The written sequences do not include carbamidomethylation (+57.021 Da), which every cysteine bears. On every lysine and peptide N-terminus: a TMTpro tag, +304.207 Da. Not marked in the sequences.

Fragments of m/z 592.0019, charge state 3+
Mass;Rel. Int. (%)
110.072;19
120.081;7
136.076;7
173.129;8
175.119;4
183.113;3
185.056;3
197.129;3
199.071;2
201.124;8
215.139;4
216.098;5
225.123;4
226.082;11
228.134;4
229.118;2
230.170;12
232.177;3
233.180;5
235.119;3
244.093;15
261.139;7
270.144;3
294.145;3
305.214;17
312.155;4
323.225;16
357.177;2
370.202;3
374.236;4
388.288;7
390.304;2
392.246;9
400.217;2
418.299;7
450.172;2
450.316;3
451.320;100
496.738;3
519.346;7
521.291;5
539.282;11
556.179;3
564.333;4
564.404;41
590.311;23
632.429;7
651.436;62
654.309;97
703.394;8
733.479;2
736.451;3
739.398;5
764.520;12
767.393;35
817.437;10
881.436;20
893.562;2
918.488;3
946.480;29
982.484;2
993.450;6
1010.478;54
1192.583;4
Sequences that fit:
1) SM(ox)DLNELSLK: 99%
Error: -0.0 ppm | Intensity explained: 78% | Cleavages seen: 9 of 9 | Measured neutral mass: 1772.984 Da | Residues whose order the peaks leave open: none
Matched peaks: y1 451.320; b3 654.309; y3 651.436; b6 1010.478; y2 564.404; b4 767.393; b6-CH4SO 946.480; b3-CH4SO 590.311; b5 881.436; cleaved tag 305.214; NE internal 244.093; y4 764.520; NE-H2O internal 226.082; b2 539.282; b5-CH4SO 817.437; b1 392.246; LS internal 201.124; LS-CO internal 173.129; b4-CH4SO 703.394; b6-NH3 993.450; NE-CO internal 216.098; a4 739.398; LN internal 228.134; b8-H2O 1192.583; y7^3+ 374.236; LS-H2O internal 183.113; DL internal 229.118; LNE internal 357.177; a6 982.484; y5 893.562

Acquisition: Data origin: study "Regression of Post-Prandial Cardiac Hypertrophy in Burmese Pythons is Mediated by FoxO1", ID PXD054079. The biological source of the sample is Python bivittatus. The proteins had been digested by trypsin. Measured on Q Exactive HF-X. The peak lists were processed by MaxQuant, which moves fragments of known charge to their 1+ m/z.